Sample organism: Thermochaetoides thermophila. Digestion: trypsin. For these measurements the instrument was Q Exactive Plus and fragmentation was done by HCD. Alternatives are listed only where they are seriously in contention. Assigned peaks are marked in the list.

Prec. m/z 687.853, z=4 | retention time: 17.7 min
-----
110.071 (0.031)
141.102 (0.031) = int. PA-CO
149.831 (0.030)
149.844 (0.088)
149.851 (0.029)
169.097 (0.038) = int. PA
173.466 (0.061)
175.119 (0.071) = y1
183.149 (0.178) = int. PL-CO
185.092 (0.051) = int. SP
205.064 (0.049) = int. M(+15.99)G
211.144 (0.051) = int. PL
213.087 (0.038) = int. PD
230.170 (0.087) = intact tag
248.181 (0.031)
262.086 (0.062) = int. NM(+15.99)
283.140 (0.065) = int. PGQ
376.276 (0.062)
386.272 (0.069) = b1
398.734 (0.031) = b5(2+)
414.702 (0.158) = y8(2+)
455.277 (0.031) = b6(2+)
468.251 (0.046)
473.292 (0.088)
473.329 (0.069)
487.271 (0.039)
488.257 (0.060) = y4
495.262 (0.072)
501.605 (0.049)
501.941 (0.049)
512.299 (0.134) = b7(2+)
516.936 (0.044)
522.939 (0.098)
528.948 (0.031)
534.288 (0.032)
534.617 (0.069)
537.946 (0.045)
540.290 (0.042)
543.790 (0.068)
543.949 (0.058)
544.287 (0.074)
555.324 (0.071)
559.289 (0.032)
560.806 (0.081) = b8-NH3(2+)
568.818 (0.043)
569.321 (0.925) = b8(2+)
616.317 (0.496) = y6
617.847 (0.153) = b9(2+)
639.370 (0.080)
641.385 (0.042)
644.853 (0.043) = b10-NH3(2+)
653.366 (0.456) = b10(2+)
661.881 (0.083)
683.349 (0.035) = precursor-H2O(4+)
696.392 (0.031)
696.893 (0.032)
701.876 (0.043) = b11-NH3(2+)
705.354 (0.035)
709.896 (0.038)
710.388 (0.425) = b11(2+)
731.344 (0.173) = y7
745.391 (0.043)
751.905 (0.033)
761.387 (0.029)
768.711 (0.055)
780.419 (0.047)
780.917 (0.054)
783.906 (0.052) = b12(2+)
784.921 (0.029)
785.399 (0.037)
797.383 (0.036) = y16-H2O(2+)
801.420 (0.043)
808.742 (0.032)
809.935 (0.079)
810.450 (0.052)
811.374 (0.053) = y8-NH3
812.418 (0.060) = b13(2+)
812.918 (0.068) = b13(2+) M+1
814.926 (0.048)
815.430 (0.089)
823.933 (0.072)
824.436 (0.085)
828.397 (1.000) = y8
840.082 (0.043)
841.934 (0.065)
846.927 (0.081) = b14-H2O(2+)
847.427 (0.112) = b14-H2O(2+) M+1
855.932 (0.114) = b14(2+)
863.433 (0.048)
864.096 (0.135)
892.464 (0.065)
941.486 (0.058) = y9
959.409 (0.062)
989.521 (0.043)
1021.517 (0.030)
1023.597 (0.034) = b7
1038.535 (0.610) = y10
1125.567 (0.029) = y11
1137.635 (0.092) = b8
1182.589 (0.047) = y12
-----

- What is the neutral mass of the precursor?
  Neutral mass = 4 × (m/z − 1.00728) = 2747.383 Da.

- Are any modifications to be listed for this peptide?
  Yes - a TMT 6/10/11-plex tag on the N-terminus and oxidation on M12.

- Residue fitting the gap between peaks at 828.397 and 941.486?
  A gap of 113.089 fits leucine or isoleucine (L/I), residue mass 113.084.

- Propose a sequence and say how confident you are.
  - (+229.16)-RPGQQLNNPANM(+15.99)GSPLPDGAGQQR (0.99)

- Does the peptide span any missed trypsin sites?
  Missed cleavages: none.

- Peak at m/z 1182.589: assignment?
  Identity of m/z 1182.589: y12 - the last 12 residues (GSPLPDGAGQQR), charge 1+.